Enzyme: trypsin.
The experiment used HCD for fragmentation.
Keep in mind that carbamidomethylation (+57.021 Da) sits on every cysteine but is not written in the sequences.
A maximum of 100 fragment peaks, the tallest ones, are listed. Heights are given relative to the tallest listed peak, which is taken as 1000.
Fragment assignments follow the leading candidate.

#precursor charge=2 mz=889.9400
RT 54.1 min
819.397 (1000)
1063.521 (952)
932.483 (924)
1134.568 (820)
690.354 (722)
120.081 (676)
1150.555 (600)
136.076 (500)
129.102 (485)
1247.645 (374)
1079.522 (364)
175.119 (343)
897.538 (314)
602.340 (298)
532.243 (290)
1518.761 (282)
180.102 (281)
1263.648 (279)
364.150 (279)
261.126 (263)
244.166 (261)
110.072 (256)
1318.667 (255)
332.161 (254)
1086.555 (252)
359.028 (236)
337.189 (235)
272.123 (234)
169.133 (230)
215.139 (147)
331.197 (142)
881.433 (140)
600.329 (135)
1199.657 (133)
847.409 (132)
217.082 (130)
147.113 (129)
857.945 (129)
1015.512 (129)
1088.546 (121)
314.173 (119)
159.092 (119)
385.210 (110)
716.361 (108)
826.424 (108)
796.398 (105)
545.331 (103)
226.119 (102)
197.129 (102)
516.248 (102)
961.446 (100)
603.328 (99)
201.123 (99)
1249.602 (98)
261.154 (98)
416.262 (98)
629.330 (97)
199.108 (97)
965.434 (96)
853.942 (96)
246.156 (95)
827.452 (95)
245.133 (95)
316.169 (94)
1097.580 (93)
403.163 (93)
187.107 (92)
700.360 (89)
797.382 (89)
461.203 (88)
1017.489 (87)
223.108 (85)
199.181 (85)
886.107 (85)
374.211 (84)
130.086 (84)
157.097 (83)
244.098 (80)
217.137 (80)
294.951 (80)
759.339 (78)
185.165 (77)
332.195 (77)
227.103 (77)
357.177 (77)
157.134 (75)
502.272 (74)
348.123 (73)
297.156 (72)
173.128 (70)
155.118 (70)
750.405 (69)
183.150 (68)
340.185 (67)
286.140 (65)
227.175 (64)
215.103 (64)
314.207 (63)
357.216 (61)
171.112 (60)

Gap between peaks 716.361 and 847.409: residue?
It works out to 131.048, which fits methionine (M) (residue mass 131.040).

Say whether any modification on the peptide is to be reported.
Yes. What should be reported: oxidation on M2.

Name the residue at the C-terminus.
That is arginine (R).

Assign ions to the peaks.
{"y1": 175.12, "b2-CH4SO": 197.13, "y2": 246.16, "b2": 261.13, "int AEA": 272.12, "int EAL": 314.17, "int LAM": 316.17, "b3": 332.16, "int M(ox)AE": 348.12, "y3": 374.21, "int AEAL": 385.21, "b4": 461.20, "y4": 502.27, "b5": 532.24, "y5": 603.33, "y6": 690.35, "b7": 716.36, "y7": 819.40, "b8": 847.41, "precursor-CH4SO^2+": 857.95, "precursor-NH3^2+": 881.43, "y8": 932.48, "y9": 1063.52, "y10": 1134.57, "y11": 1247.65, "y12": 1318.67, "y14": 1518.76}

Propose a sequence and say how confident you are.
LM(ox)AEALAMIESTQQAR 99%

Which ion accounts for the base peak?
The annotation at m/z 819.397 is y7, which stands for the last 7 residues (ESTQQAR), charge 1+.

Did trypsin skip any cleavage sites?
Missed sites: 0.

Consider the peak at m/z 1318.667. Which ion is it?
The ion at m/z 1318.667 is y12, corresponding to the last 12 residues (ALAMIESTQQAR), charge 1+.

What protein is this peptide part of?
Protein kinase C theta type (PRKCQ, Q04759), residues 287 to 302.